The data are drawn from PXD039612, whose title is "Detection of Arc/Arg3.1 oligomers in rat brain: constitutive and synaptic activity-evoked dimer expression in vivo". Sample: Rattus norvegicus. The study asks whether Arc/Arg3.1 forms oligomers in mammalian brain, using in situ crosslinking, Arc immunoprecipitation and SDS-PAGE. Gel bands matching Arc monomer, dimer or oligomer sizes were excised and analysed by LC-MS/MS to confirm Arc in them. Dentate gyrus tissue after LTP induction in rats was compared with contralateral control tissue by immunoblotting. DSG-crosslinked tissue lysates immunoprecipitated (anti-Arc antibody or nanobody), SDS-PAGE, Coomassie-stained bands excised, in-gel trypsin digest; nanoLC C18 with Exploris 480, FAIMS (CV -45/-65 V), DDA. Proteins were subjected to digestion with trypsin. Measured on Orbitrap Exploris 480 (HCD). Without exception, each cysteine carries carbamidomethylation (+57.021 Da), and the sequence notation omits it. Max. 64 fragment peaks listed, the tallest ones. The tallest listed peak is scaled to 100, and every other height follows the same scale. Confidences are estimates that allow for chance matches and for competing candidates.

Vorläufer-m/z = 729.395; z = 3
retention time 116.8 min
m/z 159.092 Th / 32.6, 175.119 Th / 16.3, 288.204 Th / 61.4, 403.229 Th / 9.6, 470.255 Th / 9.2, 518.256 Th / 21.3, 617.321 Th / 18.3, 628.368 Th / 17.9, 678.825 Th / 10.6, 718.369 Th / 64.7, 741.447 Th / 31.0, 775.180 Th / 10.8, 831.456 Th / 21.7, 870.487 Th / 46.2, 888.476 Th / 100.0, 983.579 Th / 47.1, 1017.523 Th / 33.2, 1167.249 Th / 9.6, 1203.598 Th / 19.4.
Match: KN[Deamidated]GLTLIELWEGLTVDDIR (strong)
Modified residues: deamidation on N2; Formula: C98H160N24O32; Intensity explained: 93%; Cleavages seen: 13 of 18; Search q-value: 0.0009; Observed mass: 2185.163 Da; Order taken from the database: K1-L6
What each peak is:
- 888.476: y8
- 718.369: y6
- 288.204: y2
- 983.579: b9
- 870.487: b8
- 1017.523: y9
- 159.092: imm W
- 741.447: b7
- 831.456: y7
- 518.256: y4
- 1203.598: y10
- 617.321: y5
- 628.368: b6
- 175.119: y1
- 403.229: y3